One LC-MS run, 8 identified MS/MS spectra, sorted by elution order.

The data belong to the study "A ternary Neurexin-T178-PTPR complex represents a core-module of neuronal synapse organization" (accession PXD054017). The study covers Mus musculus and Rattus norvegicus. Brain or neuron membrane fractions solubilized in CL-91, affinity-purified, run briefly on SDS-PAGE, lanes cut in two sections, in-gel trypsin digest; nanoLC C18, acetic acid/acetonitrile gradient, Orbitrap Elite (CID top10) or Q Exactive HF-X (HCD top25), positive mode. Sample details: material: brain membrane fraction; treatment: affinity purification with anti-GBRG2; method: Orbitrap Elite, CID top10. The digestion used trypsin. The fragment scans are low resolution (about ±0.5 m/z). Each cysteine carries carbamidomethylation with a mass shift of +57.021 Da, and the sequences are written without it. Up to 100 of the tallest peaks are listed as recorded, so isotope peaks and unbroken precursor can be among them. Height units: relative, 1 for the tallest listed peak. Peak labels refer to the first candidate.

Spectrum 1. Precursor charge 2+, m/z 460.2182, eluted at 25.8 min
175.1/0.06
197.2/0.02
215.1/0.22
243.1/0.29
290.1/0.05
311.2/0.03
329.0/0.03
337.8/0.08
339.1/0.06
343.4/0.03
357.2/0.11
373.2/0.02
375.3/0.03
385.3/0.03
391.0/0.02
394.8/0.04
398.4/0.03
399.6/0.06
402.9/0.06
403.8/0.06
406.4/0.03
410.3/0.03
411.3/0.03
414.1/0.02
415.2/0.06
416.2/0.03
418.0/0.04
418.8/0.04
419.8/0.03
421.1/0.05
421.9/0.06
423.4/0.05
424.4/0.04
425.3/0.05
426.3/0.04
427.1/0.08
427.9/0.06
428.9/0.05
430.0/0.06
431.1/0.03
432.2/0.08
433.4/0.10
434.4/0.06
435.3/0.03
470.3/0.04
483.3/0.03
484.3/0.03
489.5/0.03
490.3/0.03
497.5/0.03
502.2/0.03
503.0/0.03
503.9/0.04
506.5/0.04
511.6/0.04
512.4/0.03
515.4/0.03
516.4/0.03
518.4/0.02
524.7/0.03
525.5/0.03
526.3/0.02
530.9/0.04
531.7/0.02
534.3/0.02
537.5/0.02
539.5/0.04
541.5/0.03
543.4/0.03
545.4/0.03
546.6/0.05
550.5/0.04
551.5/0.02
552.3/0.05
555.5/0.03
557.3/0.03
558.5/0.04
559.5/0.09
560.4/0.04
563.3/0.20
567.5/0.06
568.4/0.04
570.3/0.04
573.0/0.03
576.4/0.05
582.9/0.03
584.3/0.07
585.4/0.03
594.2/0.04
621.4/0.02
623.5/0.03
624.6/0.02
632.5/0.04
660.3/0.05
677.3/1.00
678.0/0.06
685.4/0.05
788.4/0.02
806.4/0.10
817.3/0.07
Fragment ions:
- 175.1: y1
- 290.1: y2
- 563.3: y4
- 677.3: y5
- 806.4: y6
- 243.1: b2
- 357.2: b3
- 470.3: b4
- 215.1: a2
Likeliest peptide: LENLCDR
Probability: 98%

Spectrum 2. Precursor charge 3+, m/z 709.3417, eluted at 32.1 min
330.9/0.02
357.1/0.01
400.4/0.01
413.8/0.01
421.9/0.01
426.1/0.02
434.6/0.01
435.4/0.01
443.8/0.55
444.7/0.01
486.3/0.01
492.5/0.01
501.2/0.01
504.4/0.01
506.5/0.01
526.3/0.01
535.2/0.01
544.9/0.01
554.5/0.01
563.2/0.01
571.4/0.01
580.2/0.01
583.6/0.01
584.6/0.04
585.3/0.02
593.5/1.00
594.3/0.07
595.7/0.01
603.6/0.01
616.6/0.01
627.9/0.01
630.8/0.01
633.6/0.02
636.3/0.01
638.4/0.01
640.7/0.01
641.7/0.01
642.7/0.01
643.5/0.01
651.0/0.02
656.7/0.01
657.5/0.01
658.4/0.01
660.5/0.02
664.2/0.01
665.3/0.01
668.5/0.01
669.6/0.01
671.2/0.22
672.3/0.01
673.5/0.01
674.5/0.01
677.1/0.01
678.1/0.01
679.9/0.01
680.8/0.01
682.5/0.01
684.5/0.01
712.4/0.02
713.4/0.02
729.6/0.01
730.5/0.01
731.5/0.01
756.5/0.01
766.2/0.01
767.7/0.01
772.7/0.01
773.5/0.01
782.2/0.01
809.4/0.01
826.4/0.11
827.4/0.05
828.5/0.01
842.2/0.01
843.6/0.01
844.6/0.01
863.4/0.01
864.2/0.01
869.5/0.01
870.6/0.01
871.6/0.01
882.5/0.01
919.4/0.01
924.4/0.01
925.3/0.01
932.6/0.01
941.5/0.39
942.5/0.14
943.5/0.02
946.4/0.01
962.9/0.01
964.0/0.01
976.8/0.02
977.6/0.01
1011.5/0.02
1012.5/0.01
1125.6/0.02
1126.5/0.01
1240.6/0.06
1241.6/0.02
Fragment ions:
- 330.9: y5++
- 443.8: y7++
- 593.5: y10++
- 633.6: y16+++
- 671.2: y17+++
- 826.4: b7
- 941.5: b8
- 1240.6: b11
- 976.8: b17++
- 827.4: b7 isotope
- 942.5: b8 isotope
- 1241.6: b11 isotope
Likeliest peptide: DLPNRTEDPSDPERTVER
Probability: 90%

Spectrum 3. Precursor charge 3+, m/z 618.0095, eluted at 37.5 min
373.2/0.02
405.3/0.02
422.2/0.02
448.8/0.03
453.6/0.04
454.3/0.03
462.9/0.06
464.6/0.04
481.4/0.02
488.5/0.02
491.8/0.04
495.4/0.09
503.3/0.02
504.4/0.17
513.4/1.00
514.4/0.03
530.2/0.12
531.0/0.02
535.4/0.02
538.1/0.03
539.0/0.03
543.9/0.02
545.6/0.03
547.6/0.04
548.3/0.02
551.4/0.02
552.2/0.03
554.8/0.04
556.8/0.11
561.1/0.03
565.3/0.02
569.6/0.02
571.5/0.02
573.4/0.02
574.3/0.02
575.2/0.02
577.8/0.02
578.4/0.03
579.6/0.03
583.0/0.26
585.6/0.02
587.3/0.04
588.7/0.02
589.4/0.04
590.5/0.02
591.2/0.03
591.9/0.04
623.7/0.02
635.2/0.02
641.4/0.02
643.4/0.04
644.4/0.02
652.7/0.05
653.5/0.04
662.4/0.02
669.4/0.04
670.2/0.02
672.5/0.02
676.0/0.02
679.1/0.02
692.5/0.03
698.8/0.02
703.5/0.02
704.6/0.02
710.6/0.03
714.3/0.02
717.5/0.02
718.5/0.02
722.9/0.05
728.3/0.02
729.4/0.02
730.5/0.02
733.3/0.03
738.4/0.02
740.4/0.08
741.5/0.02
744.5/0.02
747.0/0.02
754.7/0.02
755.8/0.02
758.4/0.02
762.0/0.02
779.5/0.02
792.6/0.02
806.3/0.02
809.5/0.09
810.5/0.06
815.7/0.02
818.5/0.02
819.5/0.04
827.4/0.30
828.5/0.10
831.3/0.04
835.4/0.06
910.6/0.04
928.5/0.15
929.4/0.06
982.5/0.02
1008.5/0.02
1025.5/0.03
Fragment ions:
- 530.2: y5
- 643.4: y6
- 744.5: y7
- 928.5: y9
- 1025.5: y10
- 513.4: y10++
- 556.8: y11++
- 669.4: b6
- 740.4: b7
- 827.4: b8
- 554.8: b11++
- 504.4: y10-H2O++
- 552.2: b5-H2O
- 809.5: b8-H2O
- 531.0: y5 isotope
- 644.4: y6 isotope
- 741.5: b7 isotope
- 828.5: b8 isotope
- 929.4: y9 isotope
Likeliest peptide: VDNKIVASPPSTLPQGTK
Probability: 99%

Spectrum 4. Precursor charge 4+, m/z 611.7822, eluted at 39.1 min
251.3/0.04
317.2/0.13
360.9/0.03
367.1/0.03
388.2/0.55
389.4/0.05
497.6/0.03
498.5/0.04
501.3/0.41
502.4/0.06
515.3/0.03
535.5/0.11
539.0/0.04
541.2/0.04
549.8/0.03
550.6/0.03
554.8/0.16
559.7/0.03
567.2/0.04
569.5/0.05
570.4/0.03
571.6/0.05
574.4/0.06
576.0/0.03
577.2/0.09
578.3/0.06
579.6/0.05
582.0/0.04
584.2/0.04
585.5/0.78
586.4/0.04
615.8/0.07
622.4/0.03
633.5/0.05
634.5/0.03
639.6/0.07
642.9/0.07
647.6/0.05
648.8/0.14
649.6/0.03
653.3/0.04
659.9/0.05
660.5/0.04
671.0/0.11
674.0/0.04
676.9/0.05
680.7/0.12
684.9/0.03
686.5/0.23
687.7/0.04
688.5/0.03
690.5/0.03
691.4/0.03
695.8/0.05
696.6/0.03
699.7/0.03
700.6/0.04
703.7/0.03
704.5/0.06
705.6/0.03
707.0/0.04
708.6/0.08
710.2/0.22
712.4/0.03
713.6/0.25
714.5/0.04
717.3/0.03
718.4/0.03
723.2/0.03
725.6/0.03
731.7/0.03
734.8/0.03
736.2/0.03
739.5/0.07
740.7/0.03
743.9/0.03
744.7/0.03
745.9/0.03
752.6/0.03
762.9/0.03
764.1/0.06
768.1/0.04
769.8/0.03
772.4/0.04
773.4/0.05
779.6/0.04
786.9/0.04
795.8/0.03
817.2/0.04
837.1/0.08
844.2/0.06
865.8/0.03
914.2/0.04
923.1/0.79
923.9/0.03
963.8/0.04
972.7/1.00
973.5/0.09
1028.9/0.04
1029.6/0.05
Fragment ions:
- 317.2: y3
- 388.2: y4
- 501.3: y5
- 713.6: y14++
- 923.1: b18++
- 648.8: b19+++
- 710.2: b21+++
- 680.7: b20-H2O+++ or b20-NH3+++
- 686.5: b13++ or b20+++
- 972.7: b19++ or y10
- 389.4: y4 isotope
- 502.4: y5 isotope
Likeliest peptide: SASTESGFHNHTDTAEGDVLAAAR
Probability: 99%

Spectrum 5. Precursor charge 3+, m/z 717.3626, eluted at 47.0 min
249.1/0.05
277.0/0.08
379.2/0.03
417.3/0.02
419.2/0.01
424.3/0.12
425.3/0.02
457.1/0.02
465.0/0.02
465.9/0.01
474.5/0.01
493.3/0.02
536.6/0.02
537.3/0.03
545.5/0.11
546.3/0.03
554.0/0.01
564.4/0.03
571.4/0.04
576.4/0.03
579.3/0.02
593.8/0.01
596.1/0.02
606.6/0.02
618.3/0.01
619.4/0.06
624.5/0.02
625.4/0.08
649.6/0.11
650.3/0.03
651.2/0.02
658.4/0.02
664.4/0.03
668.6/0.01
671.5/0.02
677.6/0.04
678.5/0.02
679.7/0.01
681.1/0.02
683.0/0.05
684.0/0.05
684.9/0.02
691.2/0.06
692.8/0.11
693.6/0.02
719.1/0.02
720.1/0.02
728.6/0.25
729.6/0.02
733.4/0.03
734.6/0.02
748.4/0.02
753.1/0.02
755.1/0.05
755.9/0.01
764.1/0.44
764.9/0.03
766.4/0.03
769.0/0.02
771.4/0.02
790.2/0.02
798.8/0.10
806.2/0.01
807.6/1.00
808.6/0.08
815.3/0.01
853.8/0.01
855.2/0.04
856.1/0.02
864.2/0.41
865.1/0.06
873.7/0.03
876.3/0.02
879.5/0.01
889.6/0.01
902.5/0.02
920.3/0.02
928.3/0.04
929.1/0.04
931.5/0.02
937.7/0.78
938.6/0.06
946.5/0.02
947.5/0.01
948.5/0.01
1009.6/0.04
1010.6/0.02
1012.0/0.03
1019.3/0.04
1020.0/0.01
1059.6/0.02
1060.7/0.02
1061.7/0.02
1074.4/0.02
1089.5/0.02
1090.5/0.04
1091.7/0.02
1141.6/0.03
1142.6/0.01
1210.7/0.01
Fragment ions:
- 1141.6: y11
- 571.4: y11++
- 649.6: y12++
- 692.8: y13++
- 728.6: y14++
- 764.1: y15++
- 807.6: y16++
- 864.2: y17++
- 937.7: y18++
- 1019.3: y19++
- 277.0: b2
- 424.3: b3
- 537.3: b4
- 766.4: b7
- 1009.6: b9
- 249.1: a2
- 798.8: y16-H2O++ or y16-NH3++
- 425.3: b3 isotope
- 1010.6: b9 isotope
- 1142.6: y11 isotope
Likeliest peptide: LYFLSAASRPLCTGGHASNK
Probability: 99%

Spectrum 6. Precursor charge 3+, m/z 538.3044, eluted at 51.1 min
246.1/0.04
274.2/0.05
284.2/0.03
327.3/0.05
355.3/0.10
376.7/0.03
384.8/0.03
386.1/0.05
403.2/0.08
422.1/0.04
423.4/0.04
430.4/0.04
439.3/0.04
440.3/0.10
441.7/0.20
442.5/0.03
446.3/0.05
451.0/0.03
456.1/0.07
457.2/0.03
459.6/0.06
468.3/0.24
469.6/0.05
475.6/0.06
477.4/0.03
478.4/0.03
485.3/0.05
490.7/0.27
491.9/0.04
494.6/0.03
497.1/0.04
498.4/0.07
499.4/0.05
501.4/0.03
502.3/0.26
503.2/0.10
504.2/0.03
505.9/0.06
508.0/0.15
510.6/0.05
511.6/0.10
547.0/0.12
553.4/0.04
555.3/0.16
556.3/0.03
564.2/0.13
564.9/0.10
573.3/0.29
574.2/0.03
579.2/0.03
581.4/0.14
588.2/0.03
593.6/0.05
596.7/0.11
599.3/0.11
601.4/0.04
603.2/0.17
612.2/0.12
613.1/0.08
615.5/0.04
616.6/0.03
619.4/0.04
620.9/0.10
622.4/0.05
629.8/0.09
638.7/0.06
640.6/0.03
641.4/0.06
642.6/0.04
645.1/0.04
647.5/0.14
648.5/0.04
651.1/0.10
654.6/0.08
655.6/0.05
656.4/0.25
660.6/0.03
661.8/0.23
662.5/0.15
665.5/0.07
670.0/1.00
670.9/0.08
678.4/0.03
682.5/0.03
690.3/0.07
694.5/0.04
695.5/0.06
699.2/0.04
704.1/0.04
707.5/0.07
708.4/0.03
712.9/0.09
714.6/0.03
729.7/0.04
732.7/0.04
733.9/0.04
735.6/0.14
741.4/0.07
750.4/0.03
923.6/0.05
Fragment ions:
- 403.2: y3
- 502.3: y4
- 603.2: y5
- 690.3: y6
- 573.3: y11++
- 629.8: y12++
- 284.2: b3
- 355.3: b4
- 468.3: b5
- 581.4: b6
- 695.5: b7
- 923.6: b10
- 670.0: b14++
- 620.9: y12-H2O++
- 440.3: a5
- 503.2: y4 isotope
Likeliest peptide: LGIAILNGGNSTVQQK
Probability: 99%

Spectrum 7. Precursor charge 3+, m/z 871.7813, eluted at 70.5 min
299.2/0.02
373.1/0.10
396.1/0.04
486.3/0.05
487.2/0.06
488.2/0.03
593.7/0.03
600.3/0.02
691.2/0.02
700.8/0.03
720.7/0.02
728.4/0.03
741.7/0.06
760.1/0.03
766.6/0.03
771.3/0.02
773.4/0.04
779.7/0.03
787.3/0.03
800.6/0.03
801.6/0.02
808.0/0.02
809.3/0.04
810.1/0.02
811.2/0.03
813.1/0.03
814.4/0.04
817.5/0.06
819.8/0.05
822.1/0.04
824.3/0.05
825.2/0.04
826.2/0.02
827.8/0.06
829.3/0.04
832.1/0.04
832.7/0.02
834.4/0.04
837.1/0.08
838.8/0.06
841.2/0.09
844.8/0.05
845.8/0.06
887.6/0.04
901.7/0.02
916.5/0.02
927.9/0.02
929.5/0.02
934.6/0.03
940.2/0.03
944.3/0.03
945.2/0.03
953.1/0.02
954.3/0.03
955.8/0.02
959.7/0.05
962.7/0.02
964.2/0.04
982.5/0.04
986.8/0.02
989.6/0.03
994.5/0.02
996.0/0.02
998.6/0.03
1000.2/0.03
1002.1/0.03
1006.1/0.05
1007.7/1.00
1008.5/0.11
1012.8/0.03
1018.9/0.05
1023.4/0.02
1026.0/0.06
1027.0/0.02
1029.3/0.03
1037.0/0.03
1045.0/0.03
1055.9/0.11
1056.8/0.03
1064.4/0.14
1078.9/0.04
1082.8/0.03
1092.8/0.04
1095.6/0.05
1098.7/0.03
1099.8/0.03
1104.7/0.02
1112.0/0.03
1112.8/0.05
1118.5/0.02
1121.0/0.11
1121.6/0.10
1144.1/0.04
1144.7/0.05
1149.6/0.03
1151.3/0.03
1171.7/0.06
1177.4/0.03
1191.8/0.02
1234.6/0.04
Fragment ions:
- 373.1: y3
- 486.3: y4
- 800.6: y7
- 887.6: y8
- 982.5: b9
- 1095.6: b10
- 1007.7: b19++
- 1064.4: b20++
- 1121.0: b21++
- 841.2: a8
Likeliest peptide: NSAPEQELLLQDTTSVSNSLLPEK
Probability: 90%

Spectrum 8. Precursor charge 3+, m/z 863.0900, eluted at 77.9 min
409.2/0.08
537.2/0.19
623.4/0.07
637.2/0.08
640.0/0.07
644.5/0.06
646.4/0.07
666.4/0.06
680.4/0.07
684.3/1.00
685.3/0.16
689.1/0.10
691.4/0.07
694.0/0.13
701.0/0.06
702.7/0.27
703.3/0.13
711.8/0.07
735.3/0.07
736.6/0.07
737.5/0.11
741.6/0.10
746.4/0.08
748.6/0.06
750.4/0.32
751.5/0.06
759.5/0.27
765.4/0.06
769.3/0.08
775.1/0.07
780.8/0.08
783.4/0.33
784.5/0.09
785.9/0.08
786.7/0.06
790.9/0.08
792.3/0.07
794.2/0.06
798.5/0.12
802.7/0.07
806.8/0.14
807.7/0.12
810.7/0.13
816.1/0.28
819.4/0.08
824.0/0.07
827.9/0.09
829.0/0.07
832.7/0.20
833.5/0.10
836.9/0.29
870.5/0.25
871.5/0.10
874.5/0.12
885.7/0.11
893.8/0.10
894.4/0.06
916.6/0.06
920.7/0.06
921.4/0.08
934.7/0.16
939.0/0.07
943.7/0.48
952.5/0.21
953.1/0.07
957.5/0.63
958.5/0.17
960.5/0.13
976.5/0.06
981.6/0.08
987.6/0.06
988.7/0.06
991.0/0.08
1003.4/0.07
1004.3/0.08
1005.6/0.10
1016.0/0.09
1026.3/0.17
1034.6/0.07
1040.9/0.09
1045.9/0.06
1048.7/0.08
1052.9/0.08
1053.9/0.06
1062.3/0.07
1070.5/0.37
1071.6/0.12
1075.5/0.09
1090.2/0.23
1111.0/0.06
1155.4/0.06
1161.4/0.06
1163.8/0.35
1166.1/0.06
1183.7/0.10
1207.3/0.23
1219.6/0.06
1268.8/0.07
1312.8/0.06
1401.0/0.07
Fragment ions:
- 409.2: y3
- 537.2: y4
- 684.3: y5
- 783.4: y6
- 870.5: y7
- 957.5: y8
- 1070.5: y9
- 1183.7: y10
- 874.5: b7
- 1005.6: b8
- 702.7: b12++
- 759.5: b13++
- 816.1: b14++
- 952.5: b17++
- 1026.3: b18++
- 1090.2: b19++
- 1163.8: b20++
- 1207.3: b21++
- 666.4: y5-H2O
- 765.4: y6-H2O
- 694.0: b12-H2O++
- 750.4: b13-H2O++
- 943.7: b17-H2O++
- 685.3: y5 isotope
- 784.5: y6 isotope
- 871.5: y7 isotope
- 958.5: y8 isotope
- 1071.6: y9 isotope
Likeliest peptide: TWSRDEVMGDNLLLSSVFQFSR
Probability: 99%